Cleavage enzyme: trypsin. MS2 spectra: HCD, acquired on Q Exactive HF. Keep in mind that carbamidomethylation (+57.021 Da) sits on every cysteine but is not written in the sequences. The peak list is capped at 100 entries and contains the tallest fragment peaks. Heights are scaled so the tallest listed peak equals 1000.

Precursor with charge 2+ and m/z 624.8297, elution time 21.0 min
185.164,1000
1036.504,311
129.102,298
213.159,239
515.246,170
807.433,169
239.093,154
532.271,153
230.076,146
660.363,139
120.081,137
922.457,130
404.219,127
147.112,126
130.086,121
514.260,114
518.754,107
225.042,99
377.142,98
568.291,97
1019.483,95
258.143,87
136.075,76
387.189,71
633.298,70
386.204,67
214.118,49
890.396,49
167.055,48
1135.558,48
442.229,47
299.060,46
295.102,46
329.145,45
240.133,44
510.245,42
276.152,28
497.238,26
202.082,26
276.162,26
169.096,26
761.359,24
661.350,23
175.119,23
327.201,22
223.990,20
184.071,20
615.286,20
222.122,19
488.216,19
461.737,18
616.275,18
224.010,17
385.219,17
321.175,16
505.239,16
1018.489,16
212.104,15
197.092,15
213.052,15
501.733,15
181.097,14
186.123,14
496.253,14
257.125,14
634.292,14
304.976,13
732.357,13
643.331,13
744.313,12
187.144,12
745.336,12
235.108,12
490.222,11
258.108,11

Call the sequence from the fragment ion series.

Neutral precursor mass: 1247.645 Da, from m/z 624.8297 at charge 2+.

y series from the C-terminal end, starting value H2O + H+ (19.018):
y1 147.112: +128.094 = K
y2 276.152: +129.040 = E
y4 532.271: +256.119 = perhaps Q + Q
y5 660.363: +128.092 = K
y6 807.433: +147.070 = F
y7 922.457: +115.024 = D
y8 1036.504: +114.047 = N
y9 1135.558: +99.054 = V
Step from the final y ion to the whole peptide (MH+): 113.09 = L/I

The b-ion series, read from the N-terminus, with a start of 1.007 (one proton):
b2 213.159: +212.152 = a gap that could be L/I + V
b3 327.201: +114.042 = N
b4 442.229: +115.028 = D

So far the sequence reads LVNDFK[gap 256.119]EK, with masses in place of the unread parts. L stands for leucine or isoleucine, which have the same mass.

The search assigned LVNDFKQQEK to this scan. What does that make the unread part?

Gap 256.119 -> QQ (256.117)
Peptide mass: 1247.651 Da (calculated).

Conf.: 0.99
Fragment assignments: 185.164 [a2], 1036.504 [y8], 129.102 [y1-H2O], 213.159 [b2], 515.246 [y4-NH3], 807.433 [y6], 532.271 [y4], 230.076 [internal-ND], 660.363 [y5], 120.081 [imm F], 922.457 [y7], 147.112 [y1], 130.086 [y1-NH3], 514.260 [y4-H2O], 518.754 [y8^2], 377.142 [internal-NDF], 568.291 [y9^2], 1019.483 [y8-NH3], 258.143 [y2-H2O], 387.189 [y3-NH3], 386.204 [y3-H2O], 214.118 [internal-VN], 1135.558 [y9], 442.229 [b4], 329.145 [internal-VND], 510.245 [y8-NH3^2], 276.152 [y2], 202.082 [internal-ND-CO], 327.201 [b3], 461.737 [y7^2], 385.219 [internal-KQQ], 505.239 [internal-NDFK], 1018.489 [y8-H2O], 186.123 [internal-VN-CO], 257.125 [internal-QQ], 643.331 [y5-NH3], 258.108 [internal-QE]